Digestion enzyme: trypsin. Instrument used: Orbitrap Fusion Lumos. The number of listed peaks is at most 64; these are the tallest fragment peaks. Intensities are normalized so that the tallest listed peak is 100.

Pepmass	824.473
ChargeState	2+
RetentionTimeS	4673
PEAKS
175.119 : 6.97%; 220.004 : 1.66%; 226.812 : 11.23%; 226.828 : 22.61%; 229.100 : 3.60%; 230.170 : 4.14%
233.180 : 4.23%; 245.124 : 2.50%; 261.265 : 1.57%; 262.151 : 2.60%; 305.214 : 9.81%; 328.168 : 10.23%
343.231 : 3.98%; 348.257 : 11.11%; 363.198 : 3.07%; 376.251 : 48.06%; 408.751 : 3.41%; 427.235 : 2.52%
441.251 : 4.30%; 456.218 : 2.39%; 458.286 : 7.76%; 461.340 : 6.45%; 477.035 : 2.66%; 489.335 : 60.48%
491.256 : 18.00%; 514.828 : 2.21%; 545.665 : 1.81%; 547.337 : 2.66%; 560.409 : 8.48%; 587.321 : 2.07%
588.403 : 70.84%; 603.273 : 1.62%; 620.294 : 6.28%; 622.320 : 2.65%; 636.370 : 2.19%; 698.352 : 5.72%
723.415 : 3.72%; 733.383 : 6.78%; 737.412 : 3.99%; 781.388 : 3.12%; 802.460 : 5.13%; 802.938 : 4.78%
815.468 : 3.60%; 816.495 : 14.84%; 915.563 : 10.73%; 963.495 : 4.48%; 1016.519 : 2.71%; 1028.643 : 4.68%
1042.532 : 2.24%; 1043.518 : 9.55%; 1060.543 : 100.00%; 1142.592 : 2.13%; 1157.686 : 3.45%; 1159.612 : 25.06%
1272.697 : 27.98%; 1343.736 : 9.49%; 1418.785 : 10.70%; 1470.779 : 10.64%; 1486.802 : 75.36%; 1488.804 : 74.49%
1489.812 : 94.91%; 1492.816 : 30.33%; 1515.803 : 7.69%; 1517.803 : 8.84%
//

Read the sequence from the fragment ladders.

The neutral mass calculated from the precursor m/z 824.473 and charge 2+ is 1646.931 Da.

Series: y; read from: C-terminus; start: water plus a proton (19.018):
y1 175.119: +156.101 = R
y2 262.151: +87.032 = S
y3 363.198: +101.047 = T
y4 491.256: +128.058 = Q
y5 620.294: +129.038 = E
y6 733.383: +113.089 = L/I
y8 963.495: +230.112 = a gap consistent with M + V
y9 1060.543: +97.048 = P
y10 1159.612: +99.069 = V
y11 1272.697: +113.085 = L/I
Remainder from the last y ion to MH+: 375.24 = A with the terminal +304.21

b-ion series, N-terminus onward, starting at 1.007 (a proton):
b1 376.251: +375.244 = A with the terminal +304.21
b2 489.335: +113.084 = L/I
b3 588.403: +99.068 = V
b5 816.495: +228.092 = a gap consistent with D + L/I, or E + V, or M + P, or N + N
b6 915.563: +99.068 = V
b7 1028.643: +113.080 = L/I
b8 1157.686: +129.043 = E

Across the two ladders, b 816.495 to the complement of y 963.495: 131.04 = M

The peptide matched here is (tmtpro)-ALVPMVIEQTSR; its mass is calculated as 1646.935 Da. The mass differences alone cannot distinguish L from I.

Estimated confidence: 99%
Marked peaks: 175.119 is y1+, 229.100 is internal-PM, 245.124 is y2-NH3+, 262.151 is y2+, 305.214 is whole tag, 328.168 is internal-VPM, 348.257 is a1+, 363.198 is y3+, 376.251 is b1+, 427.235 is internal-VPMV, 441.251 is internal-LVPM, 461.340 is a2+, 489.335 is b2+, 491.256 is y4+, 560.409 is a3+, 588.403 is b3+, 603.273 is y5-NH3+, 620.294 is y5+, 698.352 is internal-PMVIEQ, 733.383 is y6+, 815.468 is parent-H2O++, 816.495 is b5+, 915.563 is b6+, 963.495 is y8+, 1028.643 is b7+, 1042.532 is y9-H2O+, 1043.518 is y9-NH3+, 1060.543 is y9+, 1142.592 is y10-NH3+, 1157.686 is b8+, 1159.612 is y10+, 1272.697 is y11+